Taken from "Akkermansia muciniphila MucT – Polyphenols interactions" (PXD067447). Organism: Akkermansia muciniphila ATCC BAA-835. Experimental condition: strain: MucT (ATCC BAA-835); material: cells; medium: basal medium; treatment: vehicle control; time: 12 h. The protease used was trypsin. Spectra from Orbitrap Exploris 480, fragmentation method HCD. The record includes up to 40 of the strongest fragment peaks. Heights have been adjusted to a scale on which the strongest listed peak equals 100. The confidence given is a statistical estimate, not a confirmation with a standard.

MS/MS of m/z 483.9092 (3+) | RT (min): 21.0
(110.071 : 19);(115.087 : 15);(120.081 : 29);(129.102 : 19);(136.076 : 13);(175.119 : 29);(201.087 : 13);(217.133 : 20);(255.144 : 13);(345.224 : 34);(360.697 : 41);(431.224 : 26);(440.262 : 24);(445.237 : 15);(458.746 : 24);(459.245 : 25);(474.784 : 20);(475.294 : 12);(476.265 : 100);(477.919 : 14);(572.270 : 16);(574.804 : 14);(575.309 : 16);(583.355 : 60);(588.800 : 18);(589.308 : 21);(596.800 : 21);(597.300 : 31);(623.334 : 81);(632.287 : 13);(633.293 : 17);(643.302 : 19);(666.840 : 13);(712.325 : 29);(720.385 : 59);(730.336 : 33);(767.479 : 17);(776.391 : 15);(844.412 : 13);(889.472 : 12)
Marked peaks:
ion	m/z
y1 +R	175.119
y3 +VA	345.224
y4 +M	476.265
y5 +F	623.334
y6 +P	720.385
y6++	360.697
b6	572.270
b7 +A	643.302
b8 +S	730.336
b8-H2O	712.325
a2	115.087
imm(F)	120.081
Candidates, best first:
1) AADKADASPFMVAR, probability 0.99
Error: -1.7 ppm
Bonds covered: 7 of 13
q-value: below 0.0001
Source protein: Cytochrome B561 (Amuc_2130, B2UPR1)
Species: Akkermansia muciniphila
Measured neutral mass: 1448.706 Da